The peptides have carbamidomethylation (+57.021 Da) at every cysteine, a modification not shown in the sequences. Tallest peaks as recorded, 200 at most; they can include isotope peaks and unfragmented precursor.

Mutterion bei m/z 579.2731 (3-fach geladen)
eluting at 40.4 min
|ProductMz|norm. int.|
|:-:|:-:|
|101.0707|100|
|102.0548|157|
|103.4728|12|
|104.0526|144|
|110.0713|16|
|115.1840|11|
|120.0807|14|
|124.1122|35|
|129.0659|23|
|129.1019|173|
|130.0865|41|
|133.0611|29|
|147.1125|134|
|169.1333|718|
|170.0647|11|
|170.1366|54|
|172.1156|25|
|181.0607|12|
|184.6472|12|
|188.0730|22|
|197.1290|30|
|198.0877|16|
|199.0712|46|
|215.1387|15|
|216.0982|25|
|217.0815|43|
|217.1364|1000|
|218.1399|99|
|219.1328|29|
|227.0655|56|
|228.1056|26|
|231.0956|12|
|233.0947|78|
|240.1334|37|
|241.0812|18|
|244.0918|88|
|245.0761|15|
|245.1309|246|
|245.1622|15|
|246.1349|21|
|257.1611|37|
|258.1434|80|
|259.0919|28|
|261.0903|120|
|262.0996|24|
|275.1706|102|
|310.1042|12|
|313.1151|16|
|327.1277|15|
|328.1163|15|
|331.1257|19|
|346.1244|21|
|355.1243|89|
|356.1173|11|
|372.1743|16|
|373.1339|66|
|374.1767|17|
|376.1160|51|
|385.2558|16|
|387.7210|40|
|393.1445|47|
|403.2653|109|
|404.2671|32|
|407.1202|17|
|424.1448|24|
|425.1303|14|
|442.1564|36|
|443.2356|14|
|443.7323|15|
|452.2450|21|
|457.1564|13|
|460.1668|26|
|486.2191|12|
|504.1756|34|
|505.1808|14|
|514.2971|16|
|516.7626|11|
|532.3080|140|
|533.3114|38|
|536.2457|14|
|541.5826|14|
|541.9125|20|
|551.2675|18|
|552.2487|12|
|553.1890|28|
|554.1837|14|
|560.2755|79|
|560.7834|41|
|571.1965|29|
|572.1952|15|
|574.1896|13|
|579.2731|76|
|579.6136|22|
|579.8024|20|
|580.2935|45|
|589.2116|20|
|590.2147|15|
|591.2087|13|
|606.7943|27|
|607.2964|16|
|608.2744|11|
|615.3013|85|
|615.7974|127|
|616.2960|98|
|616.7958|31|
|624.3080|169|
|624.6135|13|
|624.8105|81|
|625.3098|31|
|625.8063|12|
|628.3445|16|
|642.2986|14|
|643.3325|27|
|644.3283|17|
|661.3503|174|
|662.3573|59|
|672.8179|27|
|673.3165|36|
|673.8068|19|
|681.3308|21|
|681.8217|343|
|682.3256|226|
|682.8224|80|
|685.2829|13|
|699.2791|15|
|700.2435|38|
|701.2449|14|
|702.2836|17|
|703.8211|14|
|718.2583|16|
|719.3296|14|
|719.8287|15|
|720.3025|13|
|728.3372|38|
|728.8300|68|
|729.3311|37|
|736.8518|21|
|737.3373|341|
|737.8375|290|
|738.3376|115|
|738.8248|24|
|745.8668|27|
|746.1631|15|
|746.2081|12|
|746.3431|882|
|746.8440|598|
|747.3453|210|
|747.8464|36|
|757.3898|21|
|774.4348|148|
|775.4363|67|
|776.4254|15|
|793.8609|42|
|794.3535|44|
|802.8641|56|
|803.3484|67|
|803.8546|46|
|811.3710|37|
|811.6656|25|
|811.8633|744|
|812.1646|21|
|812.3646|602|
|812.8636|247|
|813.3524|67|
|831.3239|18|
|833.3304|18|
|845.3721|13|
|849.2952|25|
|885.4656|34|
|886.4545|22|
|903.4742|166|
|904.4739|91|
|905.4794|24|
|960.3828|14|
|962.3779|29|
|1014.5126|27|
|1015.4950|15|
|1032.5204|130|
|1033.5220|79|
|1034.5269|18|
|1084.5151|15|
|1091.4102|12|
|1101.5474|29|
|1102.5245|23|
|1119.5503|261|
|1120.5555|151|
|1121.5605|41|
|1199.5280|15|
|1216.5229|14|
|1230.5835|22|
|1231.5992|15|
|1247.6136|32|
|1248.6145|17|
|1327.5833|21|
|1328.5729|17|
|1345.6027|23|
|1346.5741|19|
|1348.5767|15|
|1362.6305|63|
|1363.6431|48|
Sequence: IMEN[+0.9840]QSEELEEKQK (secure, 98%)
Modifications: deamidation on N4
Calculated monoisotopic mass: 1734.7982 Da
Error: -0.4 ppm
Intensity explained: 80%
Bond coverage: 13 of 13
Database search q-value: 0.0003
Residues whose order the peaks leave open: none
Fragment annotation: 217.1364: a2; 746.3431: y12^2; 811.8633: y13^2; 812.3646: y13^2 M+1; 746.8440: y12^2 M+1; 681.8217: y11^2; 737.3373: y12-H2O^2; 737.8375: y12-H2O^2 M+1; 1119.5503: y9; 812.8636: y13^2 M+2; 245.1309: b2; 682.3256: y11^2 M+1; 747.3453: y12^2 M+2; 661.3503: y5; 129.1019: y1-H2O; 624.3080: y10^2; 903.4742: y7; 102.0548: E immonium; 1120.5555: y9 M+1; 774.4348: y6; 104.0526: M immonium; 532.3080: y4; 147.1125: y1; 1032.5204: y8; 615.7974: y10-NH3^2; 261.0903: int ME; 738.3376: y12-H2O^2 M+2; 403.2653: y3; 275.1706: y2; 101.0707: Q immonium; 218.1399: a2 M+1; 616.2960: y10-NH3^2 M+1; 904.4739: y7 M+1; 355.1243: int EN[+0.9840]Q-H2O; 244.0918: int N[+0.9840]Q; 615.3013: y10-H2O^2; 624.8105: y10^2 M+1; 258.1434: y2-NH3; 682.8224: y11^2 M+2; 1033.5220: y8 M+1; 560.2755: y9^2; 233.0947: int ME-CO; 579.2731: precursor^3; 803.3484: y13-NH3^2; 775.4363: y6 M+1; 373.1339: int EN[+0.9840]Q; 1362.6305: y11; 662.3573: y5 M+1; 227.0655: int EN[+0.9840]-H2O; 802.8641: y13-H2O^2; 376.1160: int MEN[+0.9840]; 1363.6431: y11 M+1; 803.8546: y13-NH3^2 M+1; 199.0712: int SE-H2O; 217.0815: int SE; 1121.5605: y9 M+2; 130.0865: y1-NH3; 387.7210: y6^2; 533.3114: y4 M+1; 257.1611: y2-H2O; 673.3165: y11-H2O^2 M+1; 747.8464: y12^2 M+3; 885.4656: y7-H2O; 504.1756: int MEN[+0.9840]Q; 404.2671: y3 M+1; 1247.6136: y10; 625.3098: y10^2 M+2; 616.7958: y10-NH3^2 M+2; 1101.5474: y9-H2O; 962.3779: b8; 259.0919: int EE; 1014.5126: y8-H2O; 672.8179: y11-H2O^2; 460.1668: int EN[+0.9840]QS; 216.0982: int QS; 905.4794: y7 M+2; 1102.5245: y9-NH3; 1345.6027: y11-NH3; 886.4545: y7-NH3; 1230.5835: y10-NH3; 246.1349: b2 M+1; 452.2450: y7^2; 346.1244: int SEE; 331.1257: int N[+0.9840]QS; 1034.5269: y8 M+2; 833.3304: b7; 241.0812: int EE-H2O; 1248.6145: y10 M+1; 374.1767: b3; 514.2971: y4-H2O; 372.1743: int EEL; 313.1151: int N[+0.9840]QS-H2O; 385.2558: y3-H2O; 198.0877: int QS-H2O; 328.1163: int SEE-H2O; 443.7323: y7-NH3^2; 1015.4950: y8-NH3; 245.0761: int EN[+0.9840]; 505.1808: int MEN[+0.9840]Q M+1; 443.2356: y7-H2O^2; 625.8063: y10^2 M+3; 231.0956: int EE-CO; 516.7626: y8^2

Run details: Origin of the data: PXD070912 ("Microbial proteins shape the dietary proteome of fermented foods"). Sample conditions: material: tempeh; extract: SDS lysate, S-Trap tryptic peptides. Digestion: trypsin. Instrument: Orbitrap Exploris 480 (fragmentation by HCD).